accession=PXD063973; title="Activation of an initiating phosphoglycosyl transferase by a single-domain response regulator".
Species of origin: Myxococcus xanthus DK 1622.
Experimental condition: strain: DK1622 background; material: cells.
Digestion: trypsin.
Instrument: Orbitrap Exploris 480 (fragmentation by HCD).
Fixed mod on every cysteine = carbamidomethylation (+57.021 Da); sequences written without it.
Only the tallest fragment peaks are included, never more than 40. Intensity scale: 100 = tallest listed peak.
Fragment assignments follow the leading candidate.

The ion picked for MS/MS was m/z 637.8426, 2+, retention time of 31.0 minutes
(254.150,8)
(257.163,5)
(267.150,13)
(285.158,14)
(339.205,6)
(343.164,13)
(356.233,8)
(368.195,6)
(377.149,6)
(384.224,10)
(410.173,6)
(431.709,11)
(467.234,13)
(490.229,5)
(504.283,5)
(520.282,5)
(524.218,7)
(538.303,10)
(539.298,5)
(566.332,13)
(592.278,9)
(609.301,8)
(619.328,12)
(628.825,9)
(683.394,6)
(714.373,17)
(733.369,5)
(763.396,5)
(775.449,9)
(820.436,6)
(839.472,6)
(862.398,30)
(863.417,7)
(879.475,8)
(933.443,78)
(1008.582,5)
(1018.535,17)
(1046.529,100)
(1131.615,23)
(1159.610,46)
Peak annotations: 1046.529 (b10), 933.443 (b9), 1159.610 (b11), 862.398 (b8), 1131.615 (a11), 1018.535 (a10), 343.164 (int LDGG), 619.328 (b5), 431.709 (b8++), 628.825 (p-H2O++), 504.283 (b4), 733.369 (b7)
Match: RFSLDGGEALIP, 0.99
Modified residues: none | Precursor mass error: +3.1 ppm | Bond coverage: 7 of 11 | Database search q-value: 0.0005 | Neutral mass: 1273.671 Da | Peptide ends: one end was not made by the enzyme